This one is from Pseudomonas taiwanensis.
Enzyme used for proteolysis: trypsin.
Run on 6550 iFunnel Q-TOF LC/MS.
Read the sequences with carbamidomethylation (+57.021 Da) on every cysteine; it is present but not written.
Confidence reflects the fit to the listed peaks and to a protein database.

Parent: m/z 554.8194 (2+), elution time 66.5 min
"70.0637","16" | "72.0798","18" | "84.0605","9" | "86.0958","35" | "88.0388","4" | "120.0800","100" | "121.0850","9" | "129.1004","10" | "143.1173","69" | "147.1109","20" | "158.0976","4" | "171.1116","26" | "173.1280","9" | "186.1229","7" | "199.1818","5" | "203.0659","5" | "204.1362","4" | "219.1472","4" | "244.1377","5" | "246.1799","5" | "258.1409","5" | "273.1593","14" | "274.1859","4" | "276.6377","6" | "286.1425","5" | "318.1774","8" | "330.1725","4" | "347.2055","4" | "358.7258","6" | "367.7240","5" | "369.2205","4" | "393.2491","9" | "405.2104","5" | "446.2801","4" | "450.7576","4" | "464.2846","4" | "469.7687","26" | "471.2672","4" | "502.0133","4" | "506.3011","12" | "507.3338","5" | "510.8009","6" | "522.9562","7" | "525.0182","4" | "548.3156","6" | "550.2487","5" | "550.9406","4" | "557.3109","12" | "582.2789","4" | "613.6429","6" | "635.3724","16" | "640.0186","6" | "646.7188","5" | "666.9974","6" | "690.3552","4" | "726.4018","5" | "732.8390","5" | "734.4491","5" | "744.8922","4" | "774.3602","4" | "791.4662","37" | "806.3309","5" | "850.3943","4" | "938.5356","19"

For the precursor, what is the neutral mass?
Mass (neutral) 1107.624 Da, computed as (m/z − 1.00728) × 2.

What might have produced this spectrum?
GLFGVELFVK
Confidence: high, 99%

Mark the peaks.
immonium V	72.08
immonium L/I	86.10
immonium F	120.08
immonium F+i	121.09
y1-H2O	129.10
a2	143.12
y1	147.11
b2	171.11
y2	246.18
b3	318.18
y6-H2O²⁺	358.73
y6²⁺	367.72
y3	393.25
y8²⁺	469.77
y5	635.37
y6	734.45
y7	791.47
y8	938.54